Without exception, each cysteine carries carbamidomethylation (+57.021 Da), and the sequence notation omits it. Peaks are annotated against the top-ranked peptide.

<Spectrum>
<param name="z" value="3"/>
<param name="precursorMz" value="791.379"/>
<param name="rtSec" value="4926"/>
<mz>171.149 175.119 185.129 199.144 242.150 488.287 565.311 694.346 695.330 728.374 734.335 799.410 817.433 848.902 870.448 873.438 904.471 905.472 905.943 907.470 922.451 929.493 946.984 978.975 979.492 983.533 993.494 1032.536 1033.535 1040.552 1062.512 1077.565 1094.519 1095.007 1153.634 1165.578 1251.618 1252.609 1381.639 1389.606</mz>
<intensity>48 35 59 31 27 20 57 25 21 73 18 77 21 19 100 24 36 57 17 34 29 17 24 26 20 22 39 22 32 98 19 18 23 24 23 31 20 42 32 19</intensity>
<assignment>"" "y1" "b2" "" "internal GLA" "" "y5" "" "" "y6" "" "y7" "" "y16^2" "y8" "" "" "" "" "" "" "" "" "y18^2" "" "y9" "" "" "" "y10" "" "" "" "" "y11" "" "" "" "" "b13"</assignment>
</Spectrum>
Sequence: LAACFLDSMATLGLAAYGYGIR and a potassium ion in place of a proton (+37.956 Da), position not fixed by the fragments
Estimated confidence: 0.90
Next best: none
Observed mass: 2371.115 Da

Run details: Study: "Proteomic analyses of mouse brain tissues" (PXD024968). The sample analysed here came from Mus musculus. Peptides were produced with trypsin as the protease. How were the spectra acquired? On Q Exactive HF, using HCD.